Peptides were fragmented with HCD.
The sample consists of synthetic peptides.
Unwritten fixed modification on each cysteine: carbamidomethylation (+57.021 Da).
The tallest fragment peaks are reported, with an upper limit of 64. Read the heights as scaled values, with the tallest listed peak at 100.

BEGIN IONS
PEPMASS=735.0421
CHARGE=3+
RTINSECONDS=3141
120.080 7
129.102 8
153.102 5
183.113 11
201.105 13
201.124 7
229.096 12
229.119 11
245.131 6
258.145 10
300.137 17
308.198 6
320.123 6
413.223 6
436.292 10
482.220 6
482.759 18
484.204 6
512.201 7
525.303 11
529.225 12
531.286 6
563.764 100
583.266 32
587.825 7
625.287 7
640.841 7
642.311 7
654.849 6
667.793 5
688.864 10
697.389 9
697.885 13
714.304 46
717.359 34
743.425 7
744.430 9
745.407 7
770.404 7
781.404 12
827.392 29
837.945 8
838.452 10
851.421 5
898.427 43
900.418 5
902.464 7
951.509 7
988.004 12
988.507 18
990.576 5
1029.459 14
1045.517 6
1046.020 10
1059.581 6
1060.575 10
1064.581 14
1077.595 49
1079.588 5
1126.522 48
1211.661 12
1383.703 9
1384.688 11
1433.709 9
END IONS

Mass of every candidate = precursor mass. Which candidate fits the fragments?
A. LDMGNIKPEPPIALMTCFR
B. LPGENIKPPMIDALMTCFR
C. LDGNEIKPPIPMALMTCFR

Candidate C, LDGNEIKPPIPMALMTCFR. b and y ions matched in the spectrum: 10 for A, 11 for B and 24 for C.

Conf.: 99%
Assigned peaks: {"482.220": "y3 +CFR", "583.266": "y4 +T", "714.304": "y5 +M", "827.392": "y6 +L", "898.427": "y7 +A", "1029.459": "y8 +M", "1126.522": "y9 +P", "563.764": "y9²⁺", "1433.709": "y12 +PPI", "717.359": "y12²⁺", "781.404": "y13²⁺ +K", "837.945": "y14²⁺ +I", "902.464": "y15²⁺ +E", "988.004": "y17²⁺ +GN", "1045.517": "y18²⁺ +D", "229.119": "b2 +LD", "529.225": "b5 +GNE", "642.311": "b6 +I", "770.404": "b7 +K", "482.759": "b9²⁺ +PP", "1077.595": "b10 +I", "587.825": "b11²⁺ +P", "688.864": "b13²⁺ +MA", "745.407": "b14²⁺ +L", "512.201": "b5-NH3", "625.287": "b6-NH3", "1059.581": "b10-H2O", "1060.575": "b10-NH3", "201.124": "a2", "258.145": "a3", "245.131": "internal LM", "300.137": "internal PMA", "308.198": "internal PPI", "413.223": "internal IPMA", "436.292": "internal IKPP", "120.080": "immonium F", "838.452": "y14²⁺ 13C", "988.507": "y17²⁺ 13C", "1046.020": "y18²⁺ 13C"}